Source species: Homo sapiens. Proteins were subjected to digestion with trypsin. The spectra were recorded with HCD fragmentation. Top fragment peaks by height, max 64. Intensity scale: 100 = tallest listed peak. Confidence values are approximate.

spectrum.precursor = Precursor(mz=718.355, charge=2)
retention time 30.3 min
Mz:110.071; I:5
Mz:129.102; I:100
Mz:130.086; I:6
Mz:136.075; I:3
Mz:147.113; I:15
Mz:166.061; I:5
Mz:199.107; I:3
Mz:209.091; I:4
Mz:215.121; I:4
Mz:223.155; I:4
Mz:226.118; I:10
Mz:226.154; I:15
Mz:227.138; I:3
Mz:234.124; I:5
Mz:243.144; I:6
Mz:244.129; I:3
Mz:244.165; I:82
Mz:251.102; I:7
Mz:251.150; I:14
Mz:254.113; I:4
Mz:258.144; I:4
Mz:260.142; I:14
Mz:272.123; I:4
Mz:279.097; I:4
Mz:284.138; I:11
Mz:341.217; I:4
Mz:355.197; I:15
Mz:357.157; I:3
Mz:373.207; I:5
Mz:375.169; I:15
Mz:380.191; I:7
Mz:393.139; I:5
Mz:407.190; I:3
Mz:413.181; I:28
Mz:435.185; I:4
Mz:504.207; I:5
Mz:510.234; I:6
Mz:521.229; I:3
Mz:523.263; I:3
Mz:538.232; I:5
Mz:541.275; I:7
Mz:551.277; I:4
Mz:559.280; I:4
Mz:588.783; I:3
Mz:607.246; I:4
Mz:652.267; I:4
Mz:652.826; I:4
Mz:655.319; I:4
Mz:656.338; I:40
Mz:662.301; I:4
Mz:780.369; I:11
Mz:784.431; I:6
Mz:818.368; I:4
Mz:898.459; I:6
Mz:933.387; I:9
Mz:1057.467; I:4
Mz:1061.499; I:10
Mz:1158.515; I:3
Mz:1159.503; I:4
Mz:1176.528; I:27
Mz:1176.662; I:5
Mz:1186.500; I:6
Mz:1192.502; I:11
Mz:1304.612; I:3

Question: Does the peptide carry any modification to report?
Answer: Yes. On the peptide: deamidation on N3.

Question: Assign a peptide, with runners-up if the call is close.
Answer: MKN(deam)YNKPWEPK
Assignment confidence: confident, 99%
Next best: none

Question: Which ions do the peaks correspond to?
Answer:
| m/z | ion |
|---|---|
| 129.102 | y1-H2O |
| 130.086 | y1-NH3 |
| 136.075 | Imm-Y |
| 147.113 | y1 |
| 226.154 | y2-H2O |
| 227.138 | y2-NH3 |
| 244.165 | y2 |
| 260.142 | b2 |
| 355.197 | y3-H2O |
| 357.157 | b3-H2O |
| 373.207 | y3 |
| 375.169 | b3 |
| 393.139 | internal N(deam)YN |
| 407.190 | internal KN(deam)Y |
| 413.181 | internal PWE |
| 510.234 | a4 |
| 538.232 | b4 |
| 541.275 | y4-H2O |
| 559.280 | y4 |
| 588.783 | y9^2+ |
| 652.267 | b5 |
| 652.826 | y10^2+ |
| 656.338 | y5 |
| 780.369 | b6 |
| 784.431 | y6 |